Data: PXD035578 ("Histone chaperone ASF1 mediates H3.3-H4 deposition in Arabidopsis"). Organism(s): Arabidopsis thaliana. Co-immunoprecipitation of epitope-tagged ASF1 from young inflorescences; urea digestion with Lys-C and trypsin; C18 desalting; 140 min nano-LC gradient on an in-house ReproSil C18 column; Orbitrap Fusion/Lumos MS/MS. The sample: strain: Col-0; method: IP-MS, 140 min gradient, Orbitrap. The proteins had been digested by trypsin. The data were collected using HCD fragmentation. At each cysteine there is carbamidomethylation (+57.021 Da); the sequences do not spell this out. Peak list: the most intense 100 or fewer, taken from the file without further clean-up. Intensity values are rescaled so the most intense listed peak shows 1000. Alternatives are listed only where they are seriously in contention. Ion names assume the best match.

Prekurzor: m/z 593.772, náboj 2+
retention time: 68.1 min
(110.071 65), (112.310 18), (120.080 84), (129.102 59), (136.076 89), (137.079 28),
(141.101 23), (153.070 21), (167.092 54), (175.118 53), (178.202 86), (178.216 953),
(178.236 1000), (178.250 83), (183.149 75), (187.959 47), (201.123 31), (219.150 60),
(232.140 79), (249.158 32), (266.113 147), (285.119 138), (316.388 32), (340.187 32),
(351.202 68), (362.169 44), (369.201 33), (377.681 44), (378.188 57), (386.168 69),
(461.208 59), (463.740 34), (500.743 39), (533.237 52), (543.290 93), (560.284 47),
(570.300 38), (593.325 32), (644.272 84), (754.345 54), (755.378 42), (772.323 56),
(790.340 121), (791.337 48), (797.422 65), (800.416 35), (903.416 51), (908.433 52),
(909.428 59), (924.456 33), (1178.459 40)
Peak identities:
110.071	immonium H
120.080	immonium F
266.113	b3-H2O
285.119	y2
386.168	y3
500.743	y8^2
533.237	y4
644.272	y5-NH3
772.323	y6-H2O
790.340	y6
791.337	y6 iso1
903.416	y7
Interpretation: EGPLEQFTHE
Match confidence: 99%
Chemical formula: C52H75N13O19; Monoisotopic mass: 1185.5302 Da; Intensity explained: 20%; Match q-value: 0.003; Precursor neutral mass: 1185.529 Da; Specificity: one end was not made by the enzyme; Stretches of unproven order: E1-G2, E5-Q6, H9-E10